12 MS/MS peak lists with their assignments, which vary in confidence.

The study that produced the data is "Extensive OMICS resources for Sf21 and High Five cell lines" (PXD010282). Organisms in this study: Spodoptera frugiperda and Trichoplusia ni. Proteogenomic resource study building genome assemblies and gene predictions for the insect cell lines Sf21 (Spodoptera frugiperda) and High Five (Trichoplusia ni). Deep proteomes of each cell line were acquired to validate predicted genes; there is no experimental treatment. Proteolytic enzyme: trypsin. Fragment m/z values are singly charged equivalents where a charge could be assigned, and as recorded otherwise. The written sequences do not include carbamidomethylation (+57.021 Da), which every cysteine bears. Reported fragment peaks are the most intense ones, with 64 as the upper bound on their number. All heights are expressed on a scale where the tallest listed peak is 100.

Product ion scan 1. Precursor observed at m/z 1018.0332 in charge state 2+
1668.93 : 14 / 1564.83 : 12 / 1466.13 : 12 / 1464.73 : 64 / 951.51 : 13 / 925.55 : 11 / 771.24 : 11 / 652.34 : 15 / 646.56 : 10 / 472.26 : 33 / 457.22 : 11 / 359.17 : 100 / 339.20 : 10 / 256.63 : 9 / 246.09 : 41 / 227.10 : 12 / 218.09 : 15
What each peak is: 652.34: y6 | 951.51: y9 | 1464.73: y14 | 246.09: b2 | 359.17: b3 | 472.26: b4 | 218.09: a2 | 227.10: PE internal | 457.22: VPEM internal
Proposed peptide: NMIIVPEMVGSIVGIYN[+0.9840]GK (75%)

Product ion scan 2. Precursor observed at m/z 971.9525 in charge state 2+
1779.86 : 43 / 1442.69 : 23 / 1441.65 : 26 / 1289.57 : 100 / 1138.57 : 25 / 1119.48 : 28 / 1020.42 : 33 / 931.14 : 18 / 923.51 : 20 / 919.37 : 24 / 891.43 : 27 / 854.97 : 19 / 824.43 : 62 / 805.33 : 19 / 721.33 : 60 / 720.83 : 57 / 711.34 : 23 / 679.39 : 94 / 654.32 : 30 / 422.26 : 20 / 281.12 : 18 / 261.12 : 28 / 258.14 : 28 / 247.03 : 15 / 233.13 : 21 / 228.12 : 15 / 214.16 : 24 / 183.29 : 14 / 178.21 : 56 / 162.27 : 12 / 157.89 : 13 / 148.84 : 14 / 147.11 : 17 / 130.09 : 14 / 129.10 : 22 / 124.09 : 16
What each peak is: 147.11: y1 | 805.33: y6 | 919.37: y7 | 1020.42: y8 | 720.83: y12^2 | 1779.86: y15 | 261.12: b2 | 923.51: b8 | 1138.57: b10 | 711.34: b12^2 | 129.10: y1-H2O | 130.09: y1-NH3 | 258.14: y2-H2O | 654.32: b11-NH3^2 | 233.13: a2 | 721.33: y12^2 iso1
Proposed peptide: YPIEHGIITNWD[-18.0106]DMEK (45%) or YPIEHGIITNWDD[-18.0106]MEK (30%) or YPIEHGIITNWDDME[-18.0106]K (15%)
The site of the modification is ambiguous.

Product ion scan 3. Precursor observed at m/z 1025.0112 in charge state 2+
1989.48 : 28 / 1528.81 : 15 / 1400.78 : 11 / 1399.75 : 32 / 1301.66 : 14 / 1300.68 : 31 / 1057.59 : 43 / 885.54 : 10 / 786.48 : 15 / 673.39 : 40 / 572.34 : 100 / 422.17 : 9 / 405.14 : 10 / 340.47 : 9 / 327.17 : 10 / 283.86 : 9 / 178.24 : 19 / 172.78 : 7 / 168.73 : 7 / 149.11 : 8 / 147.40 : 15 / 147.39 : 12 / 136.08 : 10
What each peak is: 572.34: y5 | 673.39: y6 | 786.48: y7 | 885.54: y8 | 1057.59: y10 | 1300.68: y12 | 1399.75: y13 | 1528.81: y14 | 422.17: b4 | 405.14: b4-NH3 | 327.17: PTQ internal | 136.08: immonium Y
Proposed peptide: YNSGVEVNEGN[+0.9840]VLTPTQVK (95%)
Modified residues: deamidation on N11
Elemental formula: C88H141N23O33
Bond coverage: 9 of 18
Source protein: Protein D2-like isoform X1 (LOC113503210, A0A7E5WJL8)
Taxon: Trichoplusia ni
Residues whose order the peaks leave open: Y1-G4, N8-E9, G10-N11, P15-K19

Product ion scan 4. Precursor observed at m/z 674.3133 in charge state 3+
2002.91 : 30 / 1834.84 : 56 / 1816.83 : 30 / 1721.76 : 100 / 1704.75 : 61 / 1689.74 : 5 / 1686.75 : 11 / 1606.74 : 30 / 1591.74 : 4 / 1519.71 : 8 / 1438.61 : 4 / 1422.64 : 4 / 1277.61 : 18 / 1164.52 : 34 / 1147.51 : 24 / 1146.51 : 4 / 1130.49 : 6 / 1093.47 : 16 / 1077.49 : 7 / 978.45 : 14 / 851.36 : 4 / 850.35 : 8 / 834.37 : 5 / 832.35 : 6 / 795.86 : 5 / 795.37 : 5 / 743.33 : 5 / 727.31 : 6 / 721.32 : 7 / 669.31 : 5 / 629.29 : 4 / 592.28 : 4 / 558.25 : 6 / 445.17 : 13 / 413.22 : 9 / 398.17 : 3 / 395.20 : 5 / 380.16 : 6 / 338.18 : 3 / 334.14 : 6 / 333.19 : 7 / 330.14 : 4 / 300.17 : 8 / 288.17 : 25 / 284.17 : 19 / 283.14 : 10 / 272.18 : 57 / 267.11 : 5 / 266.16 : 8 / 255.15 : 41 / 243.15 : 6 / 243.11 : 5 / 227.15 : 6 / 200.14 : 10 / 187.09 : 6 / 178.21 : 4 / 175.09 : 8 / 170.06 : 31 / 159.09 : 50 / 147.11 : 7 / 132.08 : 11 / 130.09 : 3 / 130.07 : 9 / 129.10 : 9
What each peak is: -
Proposed peptide: unknown

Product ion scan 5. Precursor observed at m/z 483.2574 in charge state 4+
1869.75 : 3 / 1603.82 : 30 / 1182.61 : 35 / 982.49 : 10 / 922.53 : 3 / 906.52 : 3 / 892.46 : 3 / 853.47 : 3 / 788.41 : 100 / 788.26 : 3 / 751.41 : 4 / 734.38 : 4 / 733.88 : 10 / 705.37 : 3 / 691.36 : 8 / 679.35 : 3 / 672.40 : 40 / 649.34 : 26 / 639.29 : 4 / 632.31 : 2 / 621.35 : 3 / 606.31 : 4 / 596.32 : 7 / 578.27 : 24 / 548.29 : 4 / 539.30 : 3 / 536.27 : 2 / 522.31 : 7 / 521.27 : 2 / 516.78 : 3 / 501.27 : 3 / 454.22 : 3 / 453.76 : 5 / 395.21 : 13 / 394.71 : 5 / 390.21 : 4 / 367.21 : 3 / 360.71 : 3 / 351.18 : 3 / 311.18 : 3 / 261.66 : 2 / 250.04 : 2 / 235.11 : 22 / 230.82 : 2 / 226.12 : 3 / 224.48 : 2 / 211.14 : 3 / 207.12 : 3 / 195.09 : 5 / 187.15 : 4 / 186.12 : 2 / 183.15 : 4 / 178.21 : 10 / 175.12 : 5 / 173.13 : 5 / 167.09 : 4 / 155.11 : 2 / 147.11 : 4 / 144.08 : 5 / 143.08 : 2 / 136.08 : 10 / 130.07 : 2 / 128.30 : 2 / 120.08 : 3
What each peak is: 175.12: y1 | 390.21: y4 | 578.27: y6 | 691.36: y7 | 788.41: y8 | 394.71: y8^2 | 982.49: y10 | 548.29: y11^2 | 1182.61: y12 | 705.37: y15^2 | 733.88: y16^2 | 1603.82: y17 | 649.34: b7 | 632.31: b7-NH3 | 186.12: a2 | 167.09: HG-CO internal | 183.15: PI-CO internal | 195.09: HG internal | 211.14: PI internal | 395.21: SLGH internal
Proposed peptide: VNIHGGAVSLGHPIGMSGAR (85%) or INVHGGAVSLGHPIGMSGAR (5%)
Another sequence also explains some of the peaks.
Modified residues: none
Elemental formula: C82H136N28O24S
Bond coverage: 12 of 19
Residues whose order the peaks leave open: V1-I3, G6-A7, G11-H12, G15-M16, S17-A19

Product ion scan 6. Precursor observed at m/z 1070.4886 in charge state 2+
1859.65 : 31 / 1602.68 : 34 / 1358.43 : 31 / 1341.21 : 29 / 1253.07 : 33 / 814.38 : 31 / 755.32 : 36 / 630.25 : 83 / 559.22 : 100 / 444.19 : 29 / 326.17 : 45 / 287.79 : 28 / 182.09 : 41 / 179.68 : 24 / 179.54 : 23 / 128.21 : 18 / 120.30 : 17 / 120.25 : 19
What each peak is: 755.32: y6 | 182.09: b2-H2O | 444.19: b4-H2O | 559.22: b5-H2O | 630.25: b6-H2O | 814.38: b8-H2O
Proposed peptide: QAFDDAIAELDT[-18.0106]LNEDSYK (10%) or QAFDDAIAELD[-18.0106]TLNEDSYK (10%) or QAFD[-18.0106]DAIAELDTLNEDSYK (5%) or QAFDDAIAE[-18.0106]LDTLNEDSYK (5%)
The site of the modification is ambiguous.

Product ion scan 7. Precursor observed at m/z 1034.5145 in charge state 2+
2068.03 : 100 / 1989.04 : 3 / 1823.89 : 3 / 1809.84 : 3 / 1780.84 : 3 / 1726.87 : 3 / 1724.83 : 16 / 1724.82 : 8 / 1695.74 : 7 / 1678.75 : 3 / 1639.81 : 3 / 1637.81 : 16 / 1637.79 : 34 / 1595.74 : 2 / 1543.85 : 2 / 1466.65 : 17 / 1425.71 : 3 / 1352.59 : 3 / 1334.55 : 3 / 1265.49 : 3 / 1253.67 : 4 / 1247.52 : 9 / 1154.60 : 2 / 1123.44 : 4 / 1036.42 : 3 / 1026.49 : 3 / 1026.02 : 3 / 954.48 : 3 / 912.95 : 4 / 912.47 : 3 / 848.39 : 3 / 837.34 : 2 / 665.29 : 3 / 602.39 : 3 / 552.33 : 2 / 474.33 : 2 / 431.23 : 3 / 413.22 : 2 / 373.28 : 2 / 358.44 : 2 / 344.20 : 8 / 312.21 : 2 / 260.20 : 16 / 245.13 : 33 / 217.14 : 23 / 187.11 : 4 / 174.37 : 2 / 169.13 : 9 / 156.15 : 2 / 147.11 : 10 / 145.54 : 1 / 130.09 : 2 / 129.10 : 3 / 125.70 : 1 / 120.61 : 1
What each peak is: 147.11: y1 | 260.20: y2 | 373.28: y3 | 474.33: y4 | 602.39: y6 | 954.48: y9 | 1154.60: y11 | 1253.67: y12 | 1425.71: y14 | 1637.79: y16 | 1724.83: y17 | 1823.89: y18 | 912.47: y18^2 | 245.13: b2 | 344.20: b3 | 431.23: b4 | 1466.65: b14 | 1695.74: b17 | 129.10: y1-H2O | 130.09: y1-NH3 | 413.22: b4-H2O | 1678.75: b17-NH3 | 217.14: a2 | 1026.02: p-NH3^2 | 2068.03: p | 187.11: VS internal
Proposed peptide: LMVSPDGDVTVTNDGATILK with a sodium ion in place of a proton (+21.982 Da) (unlocalised) (90%)

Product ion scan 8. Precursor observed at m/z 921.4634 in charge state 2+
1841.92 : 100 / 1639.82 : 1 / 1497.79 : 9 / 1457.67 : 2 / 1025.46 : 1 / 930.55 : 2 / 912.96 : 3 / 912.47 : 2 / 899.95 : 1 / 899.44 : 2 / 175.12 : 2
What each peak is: 175.12: y1 | 930.55: y8 | 1497.79: y13 | 1025.46: b10 | 1457.67: b14 | 912.96: p-NH3^2 | 1841.92: p
Proposed peptide: AASDIAMTELPPTHPIR with a sodium ion in place of a proton (+21.982 Da) (unlocalised) (40%)

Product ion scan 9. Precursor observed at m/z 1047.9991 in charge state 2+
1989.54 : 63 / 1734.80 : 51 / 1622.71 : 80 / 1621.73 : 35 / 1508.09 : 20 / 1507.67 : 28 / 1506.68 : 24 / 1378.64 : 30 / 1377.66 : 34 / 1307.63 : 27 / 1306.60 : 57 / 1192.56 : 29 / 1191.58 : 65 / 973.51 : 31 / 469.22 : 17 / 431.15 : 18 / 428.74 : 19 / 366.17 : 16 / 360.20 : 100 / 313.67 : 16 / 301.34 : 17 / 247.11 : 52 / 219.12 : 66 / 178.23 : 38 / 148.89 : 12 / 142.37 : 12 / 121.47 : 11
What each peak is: 973.51: y9 | 1191.58: y11 | 1306.60: y12 | 1377.66: y13 | 1506.68: y14 | 1621.73: y15 | 1734.80: y16 | 247.11: b2 | 360.20: b3 | 219.12: a2
Proposed peptide: M[+15.9949]VILDEADSMTEGAQQALR with an M+1 precursor (90%)
Modified residues: oxidation on M1
Elemental formula: C85H144N24O33S2
Bond coverage: 8 of 18
Source protein: Replication factor C subunit 2 (LOC113500325, A0A7E5W8B9)
Taxon: Trichoplusia ni
Residues whose order the peaks leave open: M1-V2, S9-M10, T11-R19

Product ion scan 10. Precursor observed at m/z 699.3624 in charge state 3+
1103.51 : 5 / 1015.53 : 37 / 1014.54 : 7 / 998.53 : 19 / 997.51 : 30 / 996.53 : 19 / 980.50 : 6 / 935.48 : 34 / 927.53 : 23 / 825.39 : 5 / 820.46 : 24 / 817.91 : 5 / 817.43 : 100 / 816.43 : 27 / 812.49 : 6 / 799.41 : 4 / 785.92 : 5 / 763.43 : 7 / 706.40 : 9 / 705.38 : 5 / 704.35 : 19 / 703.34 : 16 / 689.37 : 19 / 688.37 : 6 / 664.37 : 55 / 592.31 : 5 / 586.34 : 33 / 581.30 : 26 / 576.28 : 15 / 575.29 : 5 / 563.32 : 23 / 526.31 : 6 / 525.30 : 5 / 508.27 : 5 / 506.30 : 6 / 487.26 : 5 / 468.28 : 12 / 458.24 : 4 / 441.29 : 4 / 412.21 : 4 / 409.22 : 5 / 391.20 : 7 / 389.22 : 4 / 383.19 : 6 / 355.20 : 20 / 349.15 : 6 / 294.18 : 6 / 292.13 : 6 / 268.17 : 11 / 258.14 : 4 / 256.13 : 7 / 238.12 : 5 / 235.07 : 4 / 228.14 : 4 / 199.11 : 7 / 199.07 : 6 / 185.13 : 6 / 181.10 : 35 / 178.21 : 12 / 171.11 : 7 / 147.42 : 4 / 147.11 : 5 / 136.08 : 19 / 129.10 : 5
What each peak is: 147.11: y1 | 506.30: y4 | 563.32: y5 | 664.37: y6 | 763.43: y7 | 820.46: y8 | 935.48: y9 | 575.29: y16^3 | 487.26: b4 | 586.34: b5 | 812.49: b7 | 927.53: b8 | 1014.54: b9 | 581.30: b10^2 | 129.10: y1-H2O | 576.28: y11-H2O^2 | 238.12: TGP-H2O internal | 256.13: TGP internal | 258.14: GVT internal | 355.20: VTGP internal | 458.24: PFNV internal | 136.08: immonium Y
Proposed peptide: KPFNVLIDSM[+15.9949]N[+0.9840]GVTGPYVK (90%)
Modified residues: oxidation on M10 and deamidation on N11
Elemental formula: C95H150N22O29S
Bond coverage: 13 of 18
Residues whose order the peaks leave open: K1-F3, P16-V18

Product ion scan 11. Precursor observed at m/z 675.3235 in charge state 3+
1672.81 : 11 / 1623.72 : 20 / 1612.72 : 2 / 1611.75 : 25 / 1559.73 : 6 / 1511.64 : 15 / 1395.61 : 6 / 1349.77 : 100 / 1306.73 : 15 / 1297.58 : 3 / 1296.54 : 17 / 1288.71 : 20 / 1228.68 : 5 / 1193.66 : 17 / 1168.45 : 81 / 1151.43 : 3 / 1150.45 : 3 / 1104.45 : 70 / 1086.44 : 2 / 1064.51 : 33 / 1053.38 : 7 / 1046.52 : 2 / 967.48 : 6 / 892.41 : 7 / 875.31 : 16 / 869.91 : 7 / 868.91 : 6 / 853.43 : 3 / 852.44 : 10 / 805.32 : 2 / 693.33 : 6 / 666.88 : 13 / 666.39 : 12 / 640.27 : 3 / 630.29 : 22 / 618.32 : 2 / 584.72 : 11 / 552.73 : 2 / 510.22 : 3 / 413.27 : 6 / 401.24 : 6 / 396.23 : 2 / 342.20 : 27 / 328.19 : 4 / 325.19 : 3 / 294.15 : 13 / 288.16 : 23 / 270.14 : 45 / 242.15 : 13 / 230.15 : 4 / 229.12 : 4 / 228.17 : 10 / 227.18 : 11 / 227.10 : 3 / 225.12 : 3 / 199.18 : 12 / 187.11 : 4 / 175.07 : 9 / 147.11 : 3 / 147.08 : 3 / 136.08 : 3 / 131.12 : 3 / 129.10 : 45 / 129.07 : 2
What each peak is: 147.11: y1 | 294.15: y2 | 510.22: y4 | 1168.45: y9 | 584.72: y9^2 | 1296.54: y10 | 1395.61: y11 | 1623.72: y13 | 868.91: y14^2 | 175.07: b2 | 288.16: b3 | 401.24: b4 | 129.10: y1-H2O | 230.15: y2-CH4SO | 805.32: y7-CH4SO | 1053.38: y8-H2O | 1104.45: y9-CH4SO | 552.73: y9-CH4SO^2 | 1559.73: y13-CH4SO | 1672.81: y14-CH4SO | 270.14: b3-H2O | 147.08: a2 | 328.19: LDV internal | 342.20: ILD internal
Proposed peptide: SSIILDVKPW[+15.9949]DDETDM[+15.9949]K (65%)

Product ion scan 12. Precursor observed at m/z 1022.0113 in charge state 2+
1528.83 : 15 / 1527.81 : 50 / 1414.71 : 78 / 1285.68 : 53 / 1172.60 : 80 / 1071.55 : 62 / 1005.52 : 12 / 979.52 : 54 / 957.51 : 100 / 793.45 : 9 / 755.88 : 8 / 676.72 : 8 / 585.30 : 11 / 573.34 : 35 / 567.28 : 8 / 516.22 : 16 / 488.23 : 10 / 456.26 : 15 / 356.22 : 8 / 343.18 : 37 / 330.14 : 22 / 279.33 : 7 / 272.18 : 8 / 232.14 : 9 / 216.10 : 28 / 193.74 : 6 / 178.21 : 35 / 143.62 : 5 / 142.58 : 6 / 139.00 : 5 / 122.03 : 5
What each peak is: 232.14: y2 | 573.34: y5 | 957.51: y9 | 1071.55: y10 | 1172.60: y11 | 1285.68: y12 | 1414.71: y13 | 1527.81: y14 | 216.10: b2 | 330.14: b3 | 516.22: b4 | 488.23: a4 | 356.22: IEL internal
Proposed peptide: TNNWIELTNPATN[+0.9840]EVIGR (98%)
Modified residues: deamidation on N13
Elemental formula: C88H139N25O31
Bond coverage: 10 of 17
Residues whose order the peaks leave open: T1-N2, P10-N13, E14-I16, G17-R18